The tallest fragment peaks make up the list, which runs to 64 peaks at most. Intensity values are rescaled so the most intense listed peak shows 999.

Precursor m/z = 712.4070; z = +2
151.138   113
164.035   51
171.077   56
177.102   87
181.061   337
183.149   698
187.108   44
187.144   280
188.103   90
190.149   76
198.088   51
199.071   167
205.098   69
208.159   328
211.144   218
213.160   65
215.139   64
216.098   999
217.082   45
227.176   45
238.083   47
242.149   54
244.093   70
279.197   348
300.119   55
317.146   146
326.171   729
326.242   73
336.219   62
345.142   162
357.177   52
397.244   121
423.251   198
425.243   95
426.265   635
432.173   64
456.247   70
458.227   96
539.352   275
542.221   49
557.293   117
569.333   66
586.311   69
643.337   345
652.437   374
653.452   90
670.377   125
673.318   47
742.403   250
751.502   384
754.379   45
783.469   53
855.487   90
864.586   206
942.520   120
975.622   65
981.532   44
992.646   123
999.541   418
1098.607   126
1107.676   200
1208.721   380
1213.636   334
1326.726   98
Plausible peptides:
- SQTDQLVLIFAGK(+4)	0.99
Modifications: a SILAC label on K13
Elemental formula: C64H102[2H]4N16O20
Calculated monoisotopic mass: 1422.8020 Da
Mass error: -1.8 ppm
Backbone bonds with an ion: 11 of 12
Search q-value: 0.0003
Source protein: Ubiquilin-2 (UBQLN2, Q9UHD9)
Measured neutral mass: 1422.799 Da
Marked peaks:
mz,ion
151.138,y(1)
208.159,y(2)
279.197,y(3)
426.265,y(4)
539.352,y(5)
652.437,y(6)
751.502,y(7)
864.586,y(8)
992.646,y(9)
1107.676,y(10)
1208.721,y(11)
216.098,b(2)
317.146,b(3)
432.173,b(4)
673.318,b(6)
190.149,y(2)-H2O
975.622,y(9)-NH3
198.088,b(2)-H2O
199.071,b(2)-NH3
300.119,b(3)-NH3
542.221,b(5)-H2O
754.379,b(7)-H2O
981.532,b(9)-NH3
188.103,a(2)
213.160,int. LV
217.082,int. TD
227.176,int. LI
242.149,int. QL
244.093,int. DQ
326.242,int. LVL
345.142,int. QTD
357.177,int. DQL
456.247,int. DQLV
458.227,int. TDQL

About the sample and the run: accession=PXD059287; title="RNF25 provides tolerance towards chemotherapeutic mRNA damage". The sample originates from Homo sapiens. The sample: strain: HAP1; material: cells; dose: 5 µM; time: 4 hours; extract: diGly (ubiquitin remnant) peptide enrichment. The proteins were cleaved with trypsin. Fragment spectra were generated by HCD and measured on Q Exactive Plus.